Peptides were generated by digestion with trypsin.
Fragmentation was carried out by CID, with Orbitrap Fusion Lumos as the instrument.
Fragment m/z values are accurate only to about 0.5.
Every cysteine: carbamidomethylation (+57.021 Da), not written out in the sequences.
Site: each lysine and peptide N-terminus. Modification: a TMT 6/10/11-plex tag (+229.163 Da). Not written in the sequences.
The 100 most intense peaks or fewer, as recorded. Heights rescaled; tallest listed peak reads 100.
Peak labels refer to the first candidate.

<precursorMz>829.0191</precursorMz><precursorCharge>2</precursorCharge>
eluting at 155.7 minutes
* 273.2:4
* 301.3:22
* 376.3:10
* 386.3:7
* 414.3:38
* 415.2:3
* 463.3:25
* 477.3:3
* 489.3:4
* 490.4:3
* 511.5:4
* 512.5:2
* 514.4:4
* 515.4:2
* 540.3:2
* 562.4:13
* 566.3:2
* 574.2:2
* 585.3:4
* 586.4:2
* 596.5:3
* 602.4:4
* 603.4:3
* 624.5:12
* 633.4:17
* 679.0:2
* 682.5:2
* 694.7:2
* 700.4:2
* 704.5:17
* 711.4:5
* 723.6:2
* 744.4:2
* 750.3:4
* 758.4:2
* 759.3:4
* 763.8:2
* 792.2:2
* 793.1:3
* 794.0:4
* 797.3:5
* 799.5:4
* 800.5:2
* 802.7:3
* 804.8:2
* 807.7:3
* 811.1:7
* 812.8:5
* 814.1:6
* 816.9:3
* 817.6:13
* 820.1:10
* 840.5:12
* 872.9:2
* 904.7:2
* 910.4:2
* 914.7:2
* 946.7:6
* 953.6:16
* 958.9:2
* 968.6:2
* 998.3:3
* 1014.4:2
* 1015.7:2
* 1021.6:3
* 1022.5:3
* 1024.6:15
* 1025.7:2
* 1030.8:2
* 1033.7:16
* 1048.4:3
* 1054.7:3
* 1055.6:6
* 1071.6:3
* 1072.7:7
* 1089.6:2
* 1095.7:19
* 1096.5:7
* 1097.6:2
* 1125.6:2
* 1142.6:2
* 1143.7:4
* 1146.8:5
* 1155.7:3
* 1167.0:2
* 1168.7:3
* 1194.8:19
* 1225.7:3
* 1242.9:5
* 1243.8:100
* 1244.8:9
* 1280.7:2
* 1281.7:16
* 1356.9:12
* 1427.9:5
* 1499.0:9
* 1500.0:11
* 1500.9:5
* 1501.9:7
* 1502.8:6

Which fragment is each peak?
273.2  a1
301.3  b1
376.3  y1
386.3  a2
414.3  b2
415.2  b2 isotope
463.3  y2
511.5  b3
512.5  b3 isotope
562.4  y3
596.5  a4
624.5  b4
633.4  y4
704.5  y5
799.5  y6-H2O
817.6  y6
820.1  precursor-H2O++
840.5  b6
946.7  y7
953.6  b7
1015.7  y8-H2O
1024.6  b8
1025.7  b8 isotope
1033.7  y8
1095.7  b9
1146.8  y9
1194.8  b10
1225.7  y10-H2O
1243.8  y10
1244.8  y10 isotope
1281.7  b11
1356.9  y11

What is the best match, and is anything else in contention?
  ALPISEIAAVSK | 0.99

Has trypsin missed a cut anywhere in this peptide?
Zero.

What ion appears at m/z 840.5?
At m/z 840.5 the ion is b6, which denotes the first 6 residues (ALPISE), charge 1+.

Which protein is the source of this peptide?
Trifunctional enzyme subunit alpha, mitochondrial (HADHA, P40939), residues 478 to 489.

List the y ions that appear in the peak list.
y1, y2, y3, y4, y5, y6, y7, y8, y9, y10 and y11.